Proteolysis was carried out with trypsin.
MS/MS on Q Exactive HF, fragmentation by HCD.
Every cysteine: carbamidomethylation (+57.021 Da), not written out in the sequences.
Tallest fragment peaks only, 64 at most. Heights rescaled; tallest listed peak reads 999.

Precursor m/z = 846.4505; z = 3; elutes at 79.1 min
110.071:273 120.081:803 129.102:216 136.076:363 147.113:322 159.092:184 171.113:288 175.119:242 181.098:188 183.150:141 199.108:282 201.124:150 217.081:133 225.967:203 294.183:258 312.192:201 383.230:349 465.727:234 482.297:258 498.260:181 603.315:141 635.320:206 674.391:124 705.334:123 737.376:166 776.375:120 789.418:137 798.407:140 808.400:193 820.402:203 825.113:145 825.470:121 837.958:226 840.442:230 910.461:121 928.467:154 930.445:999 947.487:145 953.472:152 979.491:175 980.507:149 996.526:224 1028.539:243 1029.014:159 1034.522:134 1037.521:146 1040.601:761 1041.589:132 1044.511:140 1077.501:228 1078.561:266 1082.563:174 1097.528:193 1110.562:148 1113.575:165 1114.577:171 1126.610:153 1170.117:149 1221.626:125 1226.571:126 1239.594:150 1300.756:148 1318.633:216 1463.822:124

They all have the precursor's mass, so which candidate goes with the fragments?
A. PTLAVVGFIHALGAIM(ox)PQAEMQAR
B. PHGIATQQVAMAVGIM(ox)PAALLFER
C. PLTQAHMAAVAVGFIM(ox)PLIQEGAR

A, PTLAVVGFIHALGAIM(ox)PQAEMQAR. Matching b and y ions: 16 for A, 2 for B and 3 for C.

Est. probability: 99%
Fragment annotation:
110.071 → immonium H
120.081 → immonium F
171.113 → a2
175.119 → y1
181.098 → b2-H2O
199.108 → b2
294.183 → b3-H2O
312.192 → b3
383.230 → b4
465.727 → y8++
482.297 → b5
674.391 → b14++
705.334 → y6
820.402 → y15++
825.113 → parent-CH4SO+++
840.442 → parent-H2O+++
930.445 → y8
996.526 → y19-CH4SO++
1028.539 → y19++
1077.501 → y9
1082.563 → b21++
1113.575 → y21++
1170.117 → y22++
1318.633 → y12